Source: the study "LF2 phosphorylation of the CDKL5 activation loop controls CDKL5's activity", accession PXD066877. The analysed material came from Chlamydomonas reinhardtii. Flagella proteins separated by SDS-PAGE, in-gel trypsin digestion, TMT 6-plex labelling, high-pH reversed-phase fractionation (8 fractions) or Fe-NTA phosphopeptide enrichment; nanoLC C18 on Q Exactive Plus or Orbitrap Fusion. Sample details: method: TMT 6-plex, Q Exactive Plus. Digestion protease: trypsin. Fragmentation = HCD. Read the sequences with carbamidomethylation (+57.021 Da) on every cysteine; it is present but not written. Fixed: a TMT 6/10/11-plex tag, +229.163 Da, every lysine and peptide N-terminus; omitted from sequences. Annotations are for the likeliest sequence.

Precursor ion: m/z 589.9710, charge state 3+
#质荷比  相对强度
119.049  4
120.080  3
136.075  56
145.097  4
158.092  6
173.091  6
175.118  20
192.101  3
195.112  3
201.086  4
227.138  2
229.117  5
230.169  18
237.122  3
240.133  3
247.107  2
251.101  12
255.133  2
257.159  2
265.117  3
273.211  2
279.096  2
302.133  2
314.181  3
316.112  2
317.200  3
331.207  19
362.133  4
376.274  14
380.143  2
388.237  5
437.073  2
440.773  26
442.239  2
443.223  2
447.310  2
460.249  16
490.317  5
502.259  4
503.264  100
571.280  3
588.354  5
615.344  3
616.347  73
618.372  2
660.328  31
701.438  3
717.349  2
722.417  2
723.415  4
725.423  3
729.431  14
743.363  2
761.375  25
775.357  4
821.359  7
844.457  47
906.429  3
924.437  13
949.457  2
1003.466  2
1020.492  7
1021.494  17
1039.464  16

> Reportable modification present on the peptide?
No, none.

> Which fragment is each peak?
175.118  y1 +R
331.207  y3 +GV
460.249  y4 +E
660.328  y6 +AE
761.375  y7 +T
924.437  y8 +Y
1039.464  y9 +D
317.200  b1 +S
388.237  b2 +A
503.264  b3 +D
616.347  b4 +L
729.431  b5 +I
844.457  b6 +D
158.092  y1-NH3
257.159  y2-NH3
314.181  y3-NH3
442.239  y4-H2O
443.223  y4-NH3
571.280  y5-H2O
743.363  y7-H2O
906.429  y8-H2O
717.349  y13-H2O(2+)
588.354  a4
701.438  a5
145.097  int TA-CO
173.091  int TA
201.086  int AE
229.117  int DL
237.122  int YT-CO
247.107  int YT-H2O
251.101  int DY-CO
265.117  int YT
279.096  int DY
302.133  int TAE
316.112  int EEG
362.133  int DYT-H2O
380.143  int DYT
136.075  imm. Y
230.169  tag ion

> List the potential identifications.
SADLIDYTAEEGVR (99%)

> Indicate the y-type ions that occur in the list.
y1, y3, y4, y6, y7, y8 and y9.